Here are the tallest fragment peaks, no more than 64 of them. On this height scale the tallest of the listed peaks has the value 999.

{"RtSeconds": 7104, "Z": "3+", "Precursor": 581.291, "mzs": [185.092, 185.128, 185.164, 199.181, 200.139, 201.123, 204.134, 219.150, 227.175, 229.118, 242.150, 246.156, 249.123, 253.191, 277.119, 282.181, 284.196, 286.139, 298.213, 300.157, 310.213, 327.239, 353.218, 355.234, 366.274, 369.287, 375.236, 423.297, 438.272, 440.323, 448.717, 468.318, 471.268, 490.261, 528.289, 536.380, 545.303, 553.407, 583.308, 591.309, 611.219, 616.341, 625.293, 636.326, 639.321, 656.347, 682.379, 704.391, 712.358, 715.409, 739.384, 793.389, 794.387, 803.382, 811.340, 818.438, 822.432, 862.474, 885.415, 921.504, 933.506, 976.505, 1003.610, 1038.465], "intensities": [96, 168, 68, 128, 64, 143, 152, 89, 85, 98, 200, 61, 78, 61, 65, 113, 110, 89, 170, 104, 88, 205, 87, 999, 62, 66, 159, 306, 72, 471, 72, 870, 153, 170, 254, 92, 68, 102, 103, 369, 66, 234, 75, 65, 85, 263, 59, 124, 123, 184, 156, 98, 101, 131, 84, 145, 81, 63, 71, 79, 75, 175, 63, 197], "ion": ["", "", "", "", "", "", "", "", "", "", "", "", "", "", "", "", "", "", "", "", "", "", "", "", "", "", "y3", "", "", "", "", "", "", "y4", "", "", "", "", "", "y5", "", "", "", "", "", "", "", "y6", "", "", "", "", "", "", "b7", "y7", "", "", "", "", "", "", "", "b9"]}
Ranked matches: {"IGWDHDSINITDTVR": 0.90}
Mods: none; Formula: C75H116N22O26; Calculated monoisotopic mass: 1740.8431 Da; Matched intensity: 13%; Cleavages seen: 6 of 14; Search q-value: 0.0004; Source protein: tRNA-dihydrouridine synthase (CT1929, Q8KB61); Position in protein: 147-161; Species: Chlorobaculum tepidum; Neutral mass: 1740.851 Da; Order taken from the database: I1-S7, T13-R15

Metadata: The origin of the sample is Chlorobaculum tepidum TLS. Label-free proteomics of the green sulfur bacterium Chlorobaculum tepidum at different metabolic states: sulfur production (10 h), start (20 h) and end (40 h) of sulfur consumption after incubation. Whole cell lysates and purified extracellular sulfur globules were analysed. The sample: material: whole cell lysate; time: 40 hours post incubation. Enzymatic digestion was performed using trypsin. Fragmentation used: HCD.